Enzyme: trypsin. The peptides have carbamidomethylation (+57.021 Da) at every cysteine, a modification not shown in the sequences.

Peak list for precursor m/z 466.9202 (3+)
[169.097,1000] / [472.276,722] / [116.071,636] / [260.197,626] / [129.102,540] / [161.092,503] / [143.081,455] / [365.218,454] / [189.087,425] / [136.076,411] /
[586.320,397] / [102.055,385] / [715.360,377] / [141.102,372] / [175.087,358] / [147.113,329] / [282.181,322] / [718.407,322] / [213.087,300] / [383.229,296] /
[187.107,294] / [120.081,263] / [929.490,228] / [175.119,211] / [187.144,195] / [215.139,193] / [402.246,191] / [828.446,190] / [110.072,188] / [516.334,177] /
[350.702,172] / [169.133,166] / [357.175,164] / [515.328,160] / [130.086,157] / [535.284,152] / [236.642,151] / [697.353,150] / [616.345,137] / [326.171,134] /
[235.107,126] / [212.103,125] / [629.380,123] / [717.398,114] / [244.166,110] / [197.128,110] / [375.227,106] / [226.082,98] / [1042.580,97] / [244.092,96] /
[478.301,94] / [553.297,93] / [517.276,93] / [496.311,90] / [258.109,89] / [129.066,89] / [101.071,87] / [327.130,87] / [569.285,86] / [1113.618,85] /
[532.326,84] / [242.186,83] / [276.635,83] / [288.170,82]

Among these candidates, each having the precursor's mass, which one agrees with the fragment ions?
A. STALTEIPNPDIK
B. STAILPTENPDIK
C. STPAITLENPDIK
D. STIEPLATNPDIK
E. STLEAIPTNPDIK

Option C.

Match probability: 0.99
Peak assignments: 102.055 (imm E), 129.102 (y1-H2O), 130.086 (y1-NH3), 147.113 (y1), 161.092 (a2), 189.087 (b2), 236.642 (y4^2+), 242.186 (y2-H2O), 260.197 (y2), 282.181 (int(PAI)), 326.171 (int(PDI)), 327.130 (int(NPD)), 357.175 (b4), 375.227 (y3), 383.229 (int(TPAI)), 472.276 (y4), 496.311 (int(PAITL)), 553.297 (b6-H2O), 586.320 (y5), 697.353 (y6-H2O), 715.360 (y6), 828.446 (y7), 929.490 (y8), 1042.580 (y9), 1113.618 (y10)